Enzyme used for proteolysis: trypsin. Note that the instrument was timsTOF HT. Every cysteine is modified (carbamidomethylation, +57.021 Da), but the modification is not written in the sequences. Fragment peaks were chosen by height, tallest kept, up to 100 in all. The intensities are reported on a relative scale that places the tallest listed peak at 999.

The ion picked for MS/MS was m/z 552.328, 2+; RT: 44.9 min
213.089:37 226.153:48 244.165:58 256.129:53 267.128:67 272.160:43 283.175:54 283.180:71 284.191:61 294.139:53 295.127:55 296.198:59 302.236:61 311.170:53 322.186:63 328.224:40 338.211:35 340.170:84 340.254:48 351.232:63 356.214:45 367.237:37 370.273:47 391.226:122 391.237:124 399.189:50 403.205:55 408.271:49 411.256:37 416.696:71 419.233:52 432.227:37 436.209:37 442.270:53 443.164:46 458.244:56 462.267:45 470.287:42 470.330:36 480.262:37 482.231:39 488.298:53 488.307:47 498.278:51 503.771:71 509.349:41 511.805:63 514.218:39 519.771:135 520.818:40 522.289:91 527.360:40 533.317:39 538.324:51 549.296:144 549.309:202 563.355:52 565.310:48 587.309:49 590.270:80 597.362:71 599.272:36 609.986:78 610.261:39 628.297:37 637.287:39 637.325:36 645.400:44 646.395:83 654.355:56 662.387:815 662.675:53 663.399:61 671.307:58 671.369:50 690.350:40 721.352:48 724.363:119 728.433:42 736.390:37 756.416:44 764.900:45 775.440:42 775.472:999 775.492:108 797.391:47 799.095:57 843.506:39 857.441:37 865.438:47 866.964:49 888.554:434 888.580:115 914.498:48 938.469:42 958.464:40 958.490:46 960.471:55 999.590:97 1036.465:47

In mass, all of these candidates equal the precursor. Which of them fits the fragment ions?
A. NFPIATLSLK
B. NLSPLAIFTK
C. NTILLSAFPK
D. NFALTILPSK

Candidate C. In terms of matched b and y ions, the counts are 0 for A, 0 for B, 8 for C and 0 for D.

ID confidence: firm
Fragment assignments:
226.153 y2-H2O
244.165 y2
272.160 int(LSA)
311.170 b3-H2O
328.224 int(TIL)
391.237 y3
442.270 b4
462.267 y4
538.324 b5-NH3
549.309 y5
662.387 y6
775.472 y7
888.554 y8